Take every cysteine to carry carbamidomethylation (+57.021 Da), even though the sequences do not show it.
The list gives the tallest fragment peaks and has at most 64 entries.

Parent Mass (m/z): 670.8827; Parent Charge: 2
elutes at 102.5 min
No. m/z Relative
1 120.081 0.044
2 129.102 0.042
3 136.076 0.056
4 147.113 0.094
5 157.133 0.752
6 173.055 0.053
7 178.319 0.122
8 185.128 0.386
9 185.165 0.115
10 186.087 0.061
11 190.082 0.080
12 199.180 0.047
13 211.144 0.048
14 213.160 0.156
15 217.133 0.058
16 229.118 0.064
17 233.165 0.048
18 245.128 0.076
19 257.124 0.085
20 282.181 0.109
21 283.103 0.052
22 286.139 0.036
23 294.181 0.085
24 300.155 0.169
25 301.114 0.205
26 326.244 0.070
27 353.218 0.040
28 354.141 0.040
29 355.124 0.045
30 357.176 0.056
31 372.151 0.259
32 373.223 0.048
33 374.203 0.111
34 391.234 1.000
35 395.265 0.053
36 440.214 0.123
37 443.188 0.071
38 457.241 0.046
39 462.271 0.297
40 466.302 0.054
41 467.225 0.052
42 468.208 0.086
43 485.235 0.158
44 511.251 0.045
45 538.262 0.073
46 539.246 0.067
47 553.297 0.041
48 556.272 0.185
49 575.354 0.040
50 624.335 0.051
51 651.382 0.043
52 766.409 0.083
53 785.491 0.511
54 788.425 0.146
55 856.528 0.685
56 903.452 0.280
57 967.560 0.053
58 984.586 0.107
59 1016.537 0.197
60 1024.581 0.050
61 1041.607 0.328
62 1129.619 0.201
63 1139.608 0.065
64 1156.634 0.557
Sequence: ALDGQALPLAPFK 98%
Mods: none; Error: +0.6 ppm; Share of listed intensity explained: 78%; Bond coverage: 10 of 12; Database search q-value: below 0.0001; Precursor neutral mass: 1339.751 Da; Order not shown by the fragments: A1-L2, L7-P8
Labelled peaks: 120.08 F immonium, 129.10 y1-H2O, 147.11 y1, 157.13 a2, 173.06 int(DG), 185.13 b2, 186.09 int(GQ), 211.14 int(LP), 217.13 int(PF-CO), 229.12 int(LD), 245.13 int(PF), 257.12 int(GQA), 282.18 int(ALP), 286.14 int(LDG), 294.18 y2, 300.16 b3, 301.11 int(DGQ), 357.18 b4, 372.15 int(DGQA), 373.22 y3-H2O, 374.20 y3-NH3, 391.23 y3, 395.27 int(ALPL), 457.24 a5, 462.27 y4, 467.23 b5-H2O, 468.21 b5-NH3, 485.24 b5, 538.26 b6-H2O, 539.25 b6-NH3, 556.27 b6, 575.35 y5, 766.41 b8, 785.49 y7, 856.53 y8, 967.56 y9-NH3, 984.59 y9, 1024.58 y10-NH3, 1041.61 y10, 1139.61 y11-NH3, 1156.63 y11

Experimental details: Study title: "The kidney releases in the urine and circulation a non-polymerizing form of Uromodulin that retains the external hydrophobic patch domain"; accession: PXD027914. Sample conditions: organism: Homo sapiens; method: Orbitrap Fusion Lumos, trypsin digest, EThcD. For digestion, trypsin was used. Precursor fragmentation: HCD.